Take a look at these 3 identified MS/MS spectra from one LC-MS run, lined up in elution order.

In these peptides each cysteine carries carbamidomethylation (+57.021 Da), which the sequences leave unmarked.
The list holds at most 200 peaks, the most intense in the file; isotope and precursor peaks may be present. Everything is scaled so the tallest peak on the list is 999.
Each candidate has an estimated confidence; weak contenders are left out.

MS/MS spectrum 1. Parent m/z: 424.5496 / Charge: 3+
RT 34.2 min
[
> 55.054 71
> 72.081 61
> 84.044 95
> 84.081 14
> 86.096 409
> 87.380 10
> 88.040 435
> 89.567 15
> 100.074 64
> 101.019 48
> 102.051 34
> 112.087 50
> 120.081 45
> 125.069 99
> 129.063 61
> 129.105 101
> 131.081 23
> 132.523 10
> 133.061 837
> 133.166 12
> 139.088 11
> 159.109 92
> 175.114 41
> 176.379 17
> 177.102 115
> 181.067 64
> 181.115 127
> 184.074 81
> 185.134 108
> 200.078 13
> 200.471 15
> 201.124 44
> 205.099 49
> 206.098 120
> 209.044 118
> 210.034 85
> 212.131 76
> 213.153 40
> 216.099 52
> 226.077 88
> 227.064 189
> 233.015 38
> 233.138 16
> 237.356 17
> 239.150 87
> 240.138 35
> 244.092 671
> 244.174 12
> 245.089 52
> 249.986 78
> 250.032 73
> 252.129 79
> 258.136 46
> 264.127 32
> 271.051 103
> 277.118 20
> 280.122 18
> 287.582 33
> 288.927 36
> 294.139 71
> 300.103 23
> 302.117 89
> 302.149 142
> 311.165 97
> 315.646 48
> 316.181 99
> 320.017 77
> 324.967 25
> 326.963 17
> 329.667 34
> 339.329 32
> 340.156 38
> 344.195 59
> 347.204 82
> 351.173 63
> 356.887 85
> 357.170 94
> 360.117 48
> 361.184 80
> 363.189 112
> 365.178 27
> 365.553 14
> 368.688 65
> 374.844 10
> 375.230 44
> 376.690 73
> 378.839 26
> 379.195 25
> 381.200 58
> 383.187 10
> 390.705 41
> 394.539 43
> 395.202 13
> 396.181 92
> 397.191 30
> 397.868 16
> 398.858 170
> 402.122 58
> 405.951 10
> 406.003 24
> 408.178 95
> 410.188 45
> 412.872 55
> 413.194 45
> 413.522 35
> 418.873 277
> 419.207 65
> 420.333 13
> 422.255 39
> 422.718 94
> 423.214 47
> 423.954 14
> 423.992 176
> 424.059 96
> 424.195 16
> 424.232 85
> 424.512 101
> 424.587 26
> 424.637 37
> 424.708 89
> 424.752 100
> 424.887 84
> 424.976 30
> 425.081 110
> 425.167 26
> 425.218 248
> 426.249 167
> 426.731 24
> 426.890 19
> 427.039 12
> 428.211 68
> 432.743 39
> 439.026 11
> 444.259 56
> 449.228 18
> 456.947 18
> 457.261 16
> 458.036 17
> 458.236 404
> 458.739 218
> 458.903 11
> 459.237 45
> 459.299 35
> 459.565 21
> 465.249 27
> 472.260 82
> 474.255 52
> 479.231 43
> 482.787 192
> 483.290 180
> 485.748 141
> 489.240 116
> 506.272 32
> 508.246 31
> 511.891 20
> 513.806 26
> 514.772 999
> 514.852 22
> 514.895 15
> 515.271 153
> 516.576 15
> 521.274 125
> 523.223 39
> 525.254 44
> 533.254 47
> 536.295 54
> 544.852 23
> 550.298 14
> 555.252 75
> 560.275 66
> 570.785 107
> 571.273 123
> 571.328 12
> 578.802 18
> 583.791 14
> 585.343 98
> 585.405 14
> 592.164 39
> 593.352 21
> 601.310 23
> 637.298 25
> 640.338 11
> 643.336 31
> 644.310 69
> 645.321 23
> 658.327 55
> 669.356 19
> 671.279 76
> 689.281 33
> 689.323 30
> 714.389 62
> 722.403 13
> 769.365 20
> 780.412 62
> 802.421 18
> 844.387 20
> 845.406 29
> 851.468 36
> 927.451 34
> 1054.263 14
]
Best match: DQLASVHINM[Oxidation]K
Certainty: 0.95
Alternative assignments: none
Peak identities: 72.081: immonium V, 84.044: immonium Q-NH3, 84.081: immonium K-NH3, 86.096: immonium L/I, 88.040: a1+, 216.099: a2+, 226.077: b2-H2O+, 227.064: b2-NH3+, 244.092: b2+, 277.118: y2-NH3+, 329.667: y5++, 347.204: y6-CH4SO++, 357.170: b3+, 379.195: y6++, 395.202: int ASVH, 418.873: p-NH3+++, 419.207: p-NH3+++ isotope, 422.718: y7++, 428.211: b4+, 449.228: y8-H2O++, 458.236: y8++, 458.739: y8++ isotope, 459.237: y8++ 2nd isotope, 506.272: y9-NH3++, 514.772: y9++, 515.271: y9++ isotope, 521.274: y4+, 578.802: y10++, 658.327: y5+, 851.468: y8-CH4SO+

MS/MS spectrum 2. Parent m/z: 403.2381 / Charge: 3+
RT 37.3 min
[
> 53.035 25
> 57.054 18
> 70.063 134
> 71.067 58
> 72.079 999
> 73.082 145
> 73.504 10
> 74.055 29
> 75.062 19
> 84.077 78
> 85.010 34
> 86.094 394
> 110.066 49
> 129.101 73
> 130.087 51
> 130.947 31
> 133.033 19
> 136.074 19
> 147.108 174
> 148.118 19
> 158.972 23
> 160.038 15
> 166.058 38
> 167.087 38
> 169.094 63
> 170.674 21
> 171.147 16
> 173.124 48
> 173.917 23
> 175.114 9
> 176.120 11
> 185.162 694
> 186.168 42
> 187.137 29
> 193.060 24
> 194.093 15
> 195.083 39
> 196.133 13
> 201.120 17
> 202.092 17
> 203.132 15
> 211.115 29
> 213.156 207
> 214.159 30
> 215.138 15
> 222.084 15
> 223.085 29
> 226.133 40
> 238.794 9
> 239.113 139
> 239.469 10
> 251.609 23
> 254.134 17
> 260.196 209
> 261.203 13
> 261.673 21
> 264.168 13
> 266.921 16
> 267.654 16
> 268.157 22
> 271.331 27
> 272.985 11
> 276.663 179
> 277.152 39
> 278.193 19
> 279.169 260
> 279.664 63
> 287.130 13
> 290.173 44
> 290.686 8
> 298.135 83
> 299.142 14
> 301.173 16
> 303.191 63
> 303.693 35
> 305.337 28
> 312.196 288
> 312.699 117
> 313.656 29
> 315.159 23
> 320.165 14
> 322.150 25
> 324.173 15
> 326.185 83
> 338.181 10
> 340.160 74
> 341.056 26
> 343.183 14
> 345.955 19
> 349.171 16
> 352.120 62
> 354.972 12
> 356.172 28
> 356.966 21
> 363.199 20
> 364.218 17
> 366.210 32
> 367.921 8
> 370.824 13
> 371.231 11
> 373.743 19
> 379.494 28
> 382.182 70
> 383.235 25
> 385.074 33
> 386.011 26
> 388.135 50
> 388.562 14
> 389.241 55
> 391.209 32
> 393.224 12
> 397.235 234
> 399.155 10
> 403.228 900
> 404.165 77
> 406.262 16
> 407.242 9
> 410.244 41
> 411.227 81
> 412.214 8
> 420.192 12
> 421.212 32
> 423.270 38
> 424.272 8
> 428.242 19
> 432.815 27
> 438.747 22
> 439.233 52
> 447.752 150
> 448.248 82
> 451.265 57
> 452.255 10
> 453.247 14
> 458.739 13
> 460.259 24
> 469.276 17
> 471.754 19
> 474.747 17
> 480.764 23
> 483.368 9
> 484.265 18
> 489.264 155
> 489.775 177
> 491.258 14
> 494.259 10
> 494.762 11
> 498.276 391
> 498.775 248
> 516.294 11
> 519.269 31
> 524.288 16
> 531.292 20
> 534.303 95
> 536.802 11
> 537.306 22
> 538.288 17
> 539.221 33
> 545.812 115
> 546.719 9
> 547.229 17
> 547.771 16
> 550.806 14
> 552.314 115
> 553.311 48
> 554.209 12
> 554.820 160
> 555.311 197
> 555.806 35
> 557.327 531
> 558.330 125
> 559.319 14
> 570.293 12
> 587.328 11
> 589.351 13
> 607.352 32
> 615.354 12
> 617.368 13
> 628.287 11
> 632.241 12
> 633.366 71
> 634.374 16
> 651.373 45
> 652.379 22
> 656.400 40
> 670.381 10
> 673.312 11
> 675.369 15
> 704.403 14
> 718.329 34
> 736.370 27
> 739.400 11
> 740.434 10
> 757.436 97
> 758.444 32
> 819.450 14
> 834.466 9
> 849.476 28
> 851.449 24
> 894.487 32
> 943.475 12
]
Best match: VITHTVPAELK
Certainty: 0.99
Alternative assignments: none
Peak identities: 70.063: immonium P, 72.079: immonium V, 73.082: immonium V isotope, 86.094: immonium L/I, 129.101: y1-H2O+, 130.087: y1-NH3+, 185.162: a2+, 213.156: b2+, 214.159: b2+ isotope, 215.138: int IT, 226.133: b4++, 239.113: int TH, 260.196: y2+, 267.654: b5-H2O++, 276.663: b5++, 279.169: y5++, 322.150: int THT-H2O, 338.181: int HTV, 340.160: int THT, 371.231: y3-H2O+, 389.241: y3+, 397.235: p-H2O+++, 410.244: b8++, 423.270: a4+, 424.272: a4+ isotope, 438.747: y8-H2O++, 439.233: y8-NH3++, 447.752: y8++, 451.265: b4+, 453.247: int ITHT, 489.264: y9-H2O++, 489.775: y9-NH3++, 498.276: y9++, 498.775: y9++ isotope, 531.292: b10++, 534.303: b5-H2O+, 545.812: y10-H2O++, 552.314: b5+, 554.820: y10++, 557.327: y5+, 558.330: y5+ isotope, 633.366: b6-H2O+, 634.374: b6-H2O+ isotope, 651.373: b6+, 652.379: b6+ isotope, 656.400: y6+, 757.436: y7+, 758.444: y7+ isotope, 894.487: y8+

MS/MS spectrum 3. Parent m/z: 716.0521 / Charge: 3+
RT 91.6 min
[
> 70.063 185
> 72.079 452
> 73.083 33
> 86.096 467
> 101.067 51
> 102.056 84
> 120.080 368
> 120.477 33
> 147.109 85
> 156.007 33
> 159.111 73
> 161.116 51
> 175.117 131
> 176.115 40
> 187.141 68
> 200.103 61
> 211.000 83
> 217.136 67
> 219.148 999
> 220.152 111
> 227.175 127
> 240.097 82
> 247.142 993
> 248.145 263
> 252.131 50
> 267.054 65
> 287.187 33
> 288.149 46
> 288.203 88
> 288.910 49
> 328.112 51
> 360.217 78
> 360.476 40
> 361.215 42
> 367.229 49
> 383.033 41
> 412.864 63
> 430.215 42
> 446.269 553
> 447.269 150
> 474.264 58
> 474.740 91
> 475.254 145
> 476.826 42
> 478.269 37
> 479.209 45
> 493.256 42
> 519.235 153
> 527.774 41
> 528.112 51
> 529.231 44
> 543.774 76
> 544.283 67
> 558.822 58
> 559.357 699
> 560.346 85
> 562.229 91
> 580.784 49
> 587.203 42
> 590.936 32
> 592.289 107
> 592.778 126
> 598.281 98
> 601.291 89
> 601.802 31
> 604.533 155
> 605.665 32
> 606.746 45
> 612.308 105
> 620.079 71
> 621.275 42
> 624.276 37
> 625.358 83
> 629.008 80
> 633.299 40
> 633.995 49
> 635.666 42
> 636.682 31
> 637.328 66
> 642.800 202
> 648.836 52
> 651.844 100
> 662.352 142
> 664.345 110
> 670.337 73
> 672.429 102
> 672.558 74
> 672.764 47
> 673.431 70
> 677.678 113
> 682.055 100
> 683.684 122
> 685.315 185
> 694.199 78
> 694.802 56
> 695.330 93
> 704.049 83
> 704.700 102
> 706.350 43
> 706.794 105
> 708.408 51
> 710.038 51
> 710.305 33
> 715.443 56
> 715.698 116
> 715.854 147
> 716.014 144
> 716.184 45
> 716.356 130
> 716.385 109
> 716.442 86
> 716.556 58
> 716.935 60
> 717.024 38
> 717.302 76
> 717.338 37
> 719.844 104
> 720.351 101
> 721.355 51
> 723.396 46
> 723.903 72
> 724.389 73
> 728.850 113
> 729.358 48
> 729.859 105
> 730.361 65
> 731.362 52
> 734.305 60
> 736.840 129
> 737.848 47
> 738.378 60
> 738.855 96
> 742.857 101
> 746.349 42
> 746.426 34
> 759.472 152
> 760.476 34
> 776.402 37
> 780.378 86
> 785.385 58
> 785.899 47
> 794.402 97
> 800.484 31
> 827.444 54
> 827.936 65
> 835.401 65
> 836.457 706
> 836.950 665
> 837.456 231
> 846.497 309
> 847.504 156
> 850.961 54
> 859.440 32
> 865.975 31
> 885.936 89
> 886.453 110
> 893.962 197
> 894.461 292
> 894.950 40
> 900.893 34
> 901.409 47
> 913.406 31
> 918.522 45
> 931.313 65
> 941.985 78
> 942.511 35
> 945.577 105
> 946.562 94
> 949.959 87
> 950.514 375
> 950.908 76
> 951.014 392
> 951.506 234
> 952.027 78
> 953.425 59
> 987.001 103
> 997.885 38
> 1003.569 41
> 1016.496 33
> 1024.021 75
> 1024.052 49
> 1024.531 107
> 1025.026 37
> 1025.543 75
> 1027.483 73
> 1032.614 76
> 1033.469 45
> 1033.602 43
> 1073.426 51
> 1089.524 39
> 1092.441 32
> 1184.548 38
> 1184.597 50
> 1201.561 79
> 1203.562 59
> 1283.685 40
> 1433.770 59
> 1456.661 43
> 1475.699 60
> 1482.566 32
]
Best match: VFLDPERQESVSSLLGTLR
Certainty: 0.99
Alternative assignments: none
Peak identities: 70.063: immonium P, 72.079: immonium V, 73.083: immonium V isotope, 86.096: immonium L/I, 102.056: immonium E, 120.080: immonium F, 175.117: y1+, 219.148: a2+, 220.152: a2+ isotope, 227.175: int LL, 247.142: b2+, 248.145: b2+ isotope, 288.203: y2+, 446.269: y4+, 447.269: y4+ isotope, 475.254: b4+, 493.256: b8++, 559.357: y5+, 592.289: b10-H2O++, 592.778: b10-NH3++, 601.291: b10++, 672.429: y6+, 673.431: y6+ isotope, 710.038: p-H2O+++, 723.396: y13++, 723.903: y13++ isotope, 728.850: b13-H2O++, 729.358: b13-H2O++ isotope, 759.472: y7+, 760.476: y7+ isotope, 785.385: b14-H2O++, 785.899: b14-NH3++, 794.402: b14++, 827.444: y15-H2O++, 827.936: y15-NH3++, 836.457: y15++, 846.497: y8+, 847.504: y8+ isotope, 850.961: b15++, 893.962: y16++, 894.461: y16++ isotope, 941.985: y17-NH3++, 945.577: y9+, 950.514: y17++, 951.014: y17++ isotope, 1024.052: y18++, 1032.614: y10+, 1184.548: b10-NH3+, 1201.561: b10+

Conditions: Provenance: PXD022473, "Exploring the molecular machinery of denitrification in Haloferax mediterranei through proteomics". This sample is of Haloferax mediterranei ATCC 33500 origin. Sample conditions: strain: R-4 (ATCC 33500); material: membrane fraction (detergent micelles); genotype: wild type; treatment: anaerobic with 50 mM nitrate (denitrifying); time: 6 days anaerobic incubation; medium: 20% salt water with 0.5% yeast extract; extract: Triton X-100 solubilised membrane proteins; method: reversed-phase peptide LC, positive ESI QTOF, Auto MS/MS. Protease used: trypsin. Fragmentation technique: CID.